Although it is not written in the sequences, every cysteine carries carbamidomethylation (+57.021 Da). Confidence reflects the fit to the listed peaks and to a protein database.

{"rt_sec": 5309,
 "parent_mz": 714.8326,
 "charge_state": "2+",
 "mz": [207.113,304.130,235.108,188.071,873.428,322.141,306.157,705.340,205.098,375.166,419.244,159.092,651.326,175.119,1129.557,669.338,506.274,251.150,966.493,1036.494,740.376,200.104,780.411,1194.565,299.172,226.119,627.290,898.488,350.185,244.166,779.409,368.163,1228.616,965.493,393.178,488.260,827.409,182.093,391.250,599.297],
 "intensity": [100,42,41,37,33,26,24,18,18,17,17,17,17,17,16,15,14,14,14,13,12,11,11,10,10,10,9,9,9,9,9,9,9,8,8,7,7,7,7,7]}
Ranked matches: {"AYSAYPAHLSYW": "99%"}
Mods: none
Formula: C70H89N15O18
Calculated mass: 1427.6510 Da
Backbone bonds with an ion: 7 of 11
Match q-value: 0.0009
Source protein: Putative cuticle protein (BmorCPR59, C0H6Q1)
Specificity: one end was not made by the enzyme
Order not shown by the fragments: A1-Y2, P6-A7, H8-S10
Assigned peaks: 205.098 is y1, 368.163 is y2, 705.340 is y5, 873.428 is y7, 1036.494 is y8, 1194.565 is y10, 235.108 is b2, 322.141 is b3, 393.178 is b4, 304.130 is b3-H2O, 375.166 is b4-H2O, 207.113 is a2, 251.150 is internal HL, 306.157 is internal PAH, 419.244 is internal PAHL, 506.274 is internal PAHLS, 669.338 is internal PAHLSY, 159.092 is Imm-W

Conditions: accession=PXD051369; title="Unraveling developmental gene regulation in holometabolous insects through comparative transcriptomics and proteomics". Derived from Bombyx mori. Sample details: material: whole animal; time: pupa, day 3 post-pupation; stage: pupa. Enzyme: trypsin. For these measurements the instrument was Orbitrap Exploris 480 and fragmentation was done by HCD.